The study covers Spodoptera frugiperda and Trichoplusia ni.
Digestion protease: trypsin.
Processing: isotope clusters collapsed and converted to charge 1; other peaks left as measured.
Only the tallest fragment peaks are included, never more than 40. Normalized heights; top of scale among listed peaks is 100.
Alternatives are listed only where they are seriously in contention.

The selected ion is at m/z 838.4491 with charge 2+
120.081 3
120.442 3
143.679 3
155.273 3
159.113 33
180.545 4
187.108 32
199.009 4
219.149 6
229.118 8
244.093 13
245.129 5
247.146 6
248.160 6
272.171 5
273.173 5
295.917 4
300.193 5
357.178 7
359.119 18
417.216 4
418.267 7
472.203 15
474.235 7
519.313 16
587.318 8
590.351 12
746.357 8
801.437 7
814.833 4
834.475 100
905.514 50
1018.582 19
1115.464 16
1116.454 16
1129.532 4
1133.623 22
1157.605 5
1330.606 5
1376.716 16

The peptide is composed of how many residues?
The peptide is 16 residues long.

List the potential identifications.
{"SVIDQDLAPFATGITK": "99%"}

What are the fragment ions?
248.160: y2, 418.267: y4, 519.313: y5, 590.351: y6, 834.475: y8, 905.514: y9, 1018.582: y10, 1133.623: y11, 1376.716: y13, 187.108: b2, 300.193: b3, 1157.605: b11, 159.113: a2, 229.118: int. ID, 244.093: int. DQ, 245.129: int. PF, 357.178: int. IDQ, 359.119: int. DQD, 417.216: int. PFAT, 472.203: int. IDQD, 474.235: int. PFATG, 587.318: int. PFATGI, 120.081: immonium F